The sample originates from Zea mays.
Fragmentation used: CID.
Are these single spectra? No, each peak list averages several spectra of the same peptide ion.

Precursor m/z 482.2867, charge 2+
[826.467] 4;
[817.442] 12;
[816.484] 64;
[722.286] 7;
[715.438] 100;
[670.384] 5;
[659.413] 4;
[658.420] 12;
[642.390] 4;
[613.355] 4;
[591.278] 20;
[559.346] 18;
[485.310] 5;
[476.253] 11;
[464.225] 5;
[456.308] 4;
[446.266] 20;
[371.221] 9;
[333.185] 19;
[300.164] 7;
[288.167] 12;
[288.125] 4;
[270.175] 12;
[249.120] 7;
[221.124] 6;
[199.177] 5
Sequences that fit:
#1 FTGVLIWK | confident, 99%
Modified residues: none | Calculated mass: 962.5589 Da | Explained intensity: 79% | Order not shown by the fragments: none
Peak assignments: 715.438: y6 | 816.484: y7 | 446.266: y3 | 333.185: y2 | 559.346: y4 | 270.175: internal GVL | 817.442: b7 | 658.420: y5 | 371.221: internal TGVL | 249.120: b2 | 300.164: internal IW | 221.124: a2 | 288.125: b3-H2O | 613.355: b6-H2O | 659.413: y5 isotope